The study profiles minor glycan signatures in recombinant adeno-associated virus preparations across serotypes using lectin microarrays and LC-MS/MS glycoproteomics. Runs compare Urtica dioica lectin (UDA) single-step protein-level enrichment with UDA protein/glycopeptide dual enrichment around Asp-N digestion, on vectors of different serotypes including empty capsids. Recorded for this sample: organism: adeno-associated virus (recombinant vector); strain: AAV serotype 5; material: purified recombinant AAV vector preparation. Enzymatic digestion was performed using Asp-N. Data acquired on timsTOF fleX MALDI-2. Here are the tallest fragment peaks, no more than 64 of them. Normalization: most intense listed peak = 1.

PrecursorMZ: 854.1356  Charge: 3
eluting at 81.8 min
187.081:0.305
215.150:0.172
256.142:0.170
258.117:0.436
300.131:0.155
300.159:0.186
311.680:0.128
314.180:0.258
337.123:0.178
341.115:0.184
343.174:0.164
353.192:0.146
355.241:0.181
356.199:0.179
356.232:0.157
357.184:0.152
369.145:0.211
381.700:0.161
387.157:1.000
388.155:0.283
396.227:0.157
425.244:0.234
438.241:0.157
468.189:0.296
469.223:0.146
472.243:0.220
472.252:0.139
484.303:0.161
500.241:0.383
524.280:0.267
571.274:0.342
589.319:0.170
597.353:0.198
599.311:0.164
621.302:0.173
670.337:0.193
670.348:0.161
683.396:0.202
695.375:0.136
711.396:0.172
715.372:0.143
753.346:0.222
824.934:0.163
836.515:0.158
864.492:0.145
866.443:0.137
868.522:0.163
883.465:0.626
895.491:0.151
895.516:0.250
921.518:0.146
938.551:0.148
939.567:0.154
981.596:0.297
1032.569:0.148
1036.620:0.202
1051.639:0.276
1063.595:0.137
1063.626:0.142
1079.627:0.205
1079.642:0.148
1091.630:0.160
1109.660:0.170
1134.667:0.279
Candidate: DAAELVALAQAVNARALPAVQQNNL
Confidence in the match: strong, 90%
Could also be: none in contention
Bonds covered: 6 of 24
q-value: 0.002
Order not shown by the fragments: D1-E4, L8-L17, P18-A19, V20-L25
Marked peaks: 715.372 -> y_6, 883.465 -> y_8, 387.157 -> b_4, 500.241 -> b_5, 599.311 -> b_6, 670.337 -> b_7, 866.443 -> y_8-NH3, 369.145 -> b_4-H2O, 472.243 -> a_5, 396.227 -> internal PAVQ